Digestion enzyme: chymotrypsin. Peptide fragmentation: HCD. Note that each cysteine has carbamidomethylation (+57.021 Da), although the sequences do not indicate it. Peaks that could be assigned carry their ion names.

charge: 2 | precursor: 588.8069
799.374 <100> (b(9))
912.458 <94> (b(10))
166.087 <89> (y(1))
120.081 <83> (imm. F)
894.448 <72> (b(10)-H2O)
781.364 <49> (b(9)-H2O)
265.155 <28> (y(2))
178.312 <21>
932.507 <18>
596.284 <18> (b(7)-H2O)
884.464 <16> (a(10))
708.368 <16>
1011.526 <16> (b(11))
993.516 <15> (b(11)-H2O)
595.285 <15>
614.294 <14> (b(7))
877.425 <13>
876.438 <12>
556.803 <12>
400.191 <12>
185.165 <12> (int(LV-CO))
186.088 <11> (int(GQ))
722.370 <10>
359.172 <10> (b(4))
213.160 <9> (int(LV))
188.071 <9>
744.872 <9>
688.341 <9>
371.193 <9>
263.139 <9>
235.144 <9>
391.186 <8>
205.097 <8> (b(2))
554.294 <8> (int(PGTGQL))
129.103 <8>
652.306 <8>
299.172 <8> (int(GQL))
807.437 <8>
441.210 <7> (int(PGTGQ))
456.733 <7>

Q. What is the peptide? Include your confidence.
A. FGPGPGTGQLVF
Estimated probability: 0.99

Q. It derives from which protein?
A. Multimerin-2 (MMRN2, Q9H8L6), residues 878 to 889.

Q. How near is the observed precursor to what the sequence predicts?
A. Theory gives m/z 588.8060; the error is then +1.5 ppm.